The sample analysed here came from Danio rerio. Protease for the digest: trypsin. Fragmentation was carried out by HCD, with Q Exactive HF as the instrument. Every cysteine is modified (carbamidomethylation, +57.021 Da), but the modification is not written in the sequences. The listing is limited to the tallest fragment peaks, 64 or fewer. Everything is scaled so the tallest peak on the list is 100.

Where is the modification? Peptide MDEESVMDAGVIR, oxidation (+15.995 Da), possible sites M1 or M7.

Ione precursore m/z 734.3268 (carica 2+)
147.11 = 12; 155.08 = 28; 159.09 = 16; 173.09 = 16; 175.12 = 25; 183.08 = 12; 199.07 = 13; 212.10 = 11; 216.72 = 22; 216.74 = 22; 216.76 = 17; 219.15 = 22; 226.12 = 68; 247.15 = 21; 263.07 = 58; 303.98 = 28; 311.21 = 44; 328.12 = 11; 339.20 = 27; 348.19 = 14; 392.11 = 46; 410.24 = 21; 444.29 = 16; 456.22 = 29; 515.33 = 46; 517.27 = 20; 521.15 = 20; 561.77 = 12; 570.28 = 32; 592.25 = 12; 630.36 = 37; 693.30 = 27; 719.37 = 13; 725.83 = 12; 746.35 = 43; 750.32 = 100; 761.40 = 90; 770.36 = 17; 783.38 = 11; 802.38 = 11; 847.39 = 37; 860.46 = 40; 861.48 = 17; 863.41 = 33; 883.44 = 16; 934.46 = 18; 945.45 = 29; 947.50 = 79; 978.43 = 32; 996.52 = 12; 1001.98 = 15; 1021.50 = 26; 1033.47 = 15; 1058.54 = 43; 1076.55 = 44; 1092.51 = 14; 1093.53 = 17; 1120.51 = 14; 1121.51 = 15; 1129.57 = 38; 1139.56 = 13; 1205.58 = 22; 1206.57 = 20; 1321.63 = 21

The ion evidence from b2 at 263.07, y7 at 761.40 and y9 at 947.50 matches a modified M1 and not a modification on M7. Assigned site M1: M(+15.99)DEESVMDAGVIR.

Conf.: very strong, 99%
Annotated peaks:
- 175.12: y1
- 199.07: b2-CH4SO
- 263.07: b2
- 392.11: b3
- 444.29: y4
- 515.33: y5
- 521.15: b4
- 630.36: y6
- 761.40: y7
- 860.46: y8
- 947.50: y9
- 1058.54: y10-H2O
- 1076.55: y10
- 1205.58: y11